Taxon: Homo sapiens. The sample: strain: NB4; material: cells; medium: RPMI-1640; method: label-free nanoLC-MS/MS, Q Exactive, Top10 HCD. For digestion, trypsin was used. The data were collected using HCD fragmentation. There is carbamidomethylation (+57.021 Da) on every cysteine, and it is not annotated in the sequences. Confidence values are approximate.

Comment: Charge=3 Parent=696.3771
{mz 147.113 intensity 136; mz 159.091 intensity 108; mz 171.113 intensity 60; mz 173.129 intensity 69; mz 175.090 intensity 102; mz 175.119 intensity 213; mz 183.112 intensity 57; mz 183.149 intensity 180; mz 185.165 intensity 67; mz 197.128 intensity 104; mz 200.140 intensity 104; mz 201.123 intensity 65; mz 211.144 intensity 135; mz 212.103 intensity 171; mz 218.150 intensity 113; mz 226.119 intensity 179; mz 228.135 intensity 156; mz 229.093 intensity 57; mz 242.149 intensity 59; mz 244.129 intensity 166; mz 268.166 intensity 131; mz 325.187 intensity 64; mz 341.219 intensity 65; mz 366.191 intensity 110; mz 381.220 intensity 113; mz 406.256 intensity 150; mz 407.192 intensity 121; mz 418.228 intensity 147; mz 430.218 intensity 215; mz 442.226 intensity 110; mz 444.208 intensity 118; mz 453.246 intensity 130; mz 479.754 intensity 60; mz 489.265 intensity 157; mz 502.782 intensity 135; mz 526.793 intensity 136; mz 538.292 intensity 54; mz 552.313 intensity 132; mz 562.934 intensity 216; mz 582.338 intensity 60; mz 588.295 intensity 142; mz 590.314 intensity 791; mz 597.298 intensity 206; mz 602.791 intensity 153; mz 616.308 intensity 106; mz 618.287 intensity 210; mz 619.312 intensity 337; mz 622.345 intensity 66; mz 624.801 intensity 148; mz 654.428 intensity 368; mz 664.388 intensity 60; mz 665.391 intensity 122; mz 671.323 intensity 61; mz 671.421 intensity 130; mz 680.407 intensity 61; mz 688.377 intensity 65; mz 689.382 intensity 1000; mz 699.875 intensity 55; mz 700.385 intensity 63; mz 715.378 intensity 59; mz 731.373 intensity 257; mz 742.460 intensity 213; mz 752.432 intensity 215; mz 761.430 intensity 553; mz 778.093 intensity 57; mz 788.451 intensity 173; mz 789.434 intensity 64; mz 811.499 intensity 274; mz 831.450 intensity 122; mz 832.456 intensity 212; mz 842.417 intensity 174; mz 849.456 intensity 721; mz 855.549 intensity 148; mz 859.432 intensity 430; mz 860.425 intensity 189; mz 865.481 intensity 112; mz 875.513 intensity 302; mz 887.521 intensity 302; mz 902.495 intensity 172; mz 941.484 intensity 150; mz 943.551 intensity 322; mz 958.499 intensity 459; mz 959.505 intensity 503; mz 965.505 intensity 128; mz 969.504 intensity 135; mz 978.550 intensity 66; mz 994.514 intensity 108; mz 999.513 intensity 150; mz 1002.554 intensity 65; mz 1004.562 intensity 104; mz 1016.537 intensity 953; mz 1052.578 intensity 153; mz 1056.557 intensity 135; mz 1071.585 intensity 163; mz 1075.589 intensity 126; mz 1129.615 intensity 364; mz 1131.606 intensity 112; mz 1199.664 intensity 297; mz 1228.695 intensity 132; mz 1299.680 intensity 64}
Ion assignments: y1 +K 147.113, y2 +A 218.150, y4 +AQ[Deamidated] 418.228, y5 +A 489.265, y6 +T 590.314, y7 +V 689.382, y8 +V 788.451, y9 +N 902.495, y11 +GG 1016.537, y12 +I 1129.615, y13 +V 1228.695, b2 +DK 244.129, b3 +Y 407.192, b5 +PN 618.287, b6 +L 731.373, b6²⁺ 366.191, b7 +Q 859.432, b7²⁺ 430.218, b8 +V 958.499, b8²⁺ 479.754, b9 +I 1071.585, b12 +GGN 1299.680, b13²⁺ +V 699.875, y2-H2O 200.140, y2-NH3 201.123, y11-NH3 999.513, y17-NH3²⁺ 832.456, b2-H2O 226.119, int. IG 171.113, int. PN 212.103, int. NL 228.135, int. GGN 229.093, int. LQ 242.149, int. PNL 325.187, int. LQV 341.219, int. PNLQ 453.246, int. PNLQV 552.313, b8 isotope 959.505
Sequence: DKYPNLQVIGGNVVTAAQ[Deamidated]AK (almost certain, 99%)
Modifications: deamidation on Q18 | Molecular formula: C92H151N25O30 | Calculated monoisotopic mass: 2086.1059 Da | Intensity explained: 47% | Bond coverage: 15 of 19 | Protein's organism: Homo sapiens | Precursor neutral mass: 2086.109 Da | Stretches of unproven order: D1-K2, P4-N5, A17-Q18